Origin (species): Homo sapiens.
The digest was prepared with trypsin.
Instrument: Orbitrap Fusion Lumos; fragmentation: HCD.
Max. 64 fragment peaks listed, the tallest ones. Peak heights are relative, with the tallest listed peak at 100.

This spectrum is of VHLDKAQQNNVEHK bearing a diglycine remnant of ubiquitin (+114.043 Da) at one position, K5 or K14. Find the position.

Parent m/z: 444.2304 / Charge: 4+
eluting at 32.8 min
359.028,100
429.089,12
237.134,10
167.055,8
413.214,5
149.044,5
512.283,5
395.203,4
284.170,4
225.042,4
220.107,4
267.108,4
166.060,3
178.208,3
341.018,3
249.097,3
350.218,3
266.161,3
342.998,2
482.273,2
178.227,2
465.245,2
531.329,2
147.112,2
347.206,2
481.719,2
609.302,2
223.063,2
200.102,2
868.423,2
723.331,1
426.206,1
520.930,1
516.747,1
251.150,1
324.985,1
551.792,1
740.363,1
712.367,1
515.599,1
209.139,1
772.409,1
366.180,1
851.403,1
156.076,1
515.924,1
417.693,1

Ion(s) y2 at 284.170, y3 at 413.214 and y4 at 512.283: match for K5, no match for K14. Assigned site K5: VHLDK[+114.0429]AQQNNVEHK.

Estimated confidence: 99%
Explained peaks:
- 147.11: y1
- 209.14: a2
- 237.13: b2
- 266.16: y2-H2O
- 284.17: y2
- 350.22: b3
- 395.20: y3-H2O
- 413.21: y3
- 426.21: y7-NH3²⁺
- 465.25: b4
- 512.28: y4
- 609.30: y5-NH3
- 723.33: y6-NH3
- 740.36: y6
- 851.40: y7-NH3
- 868.42: y7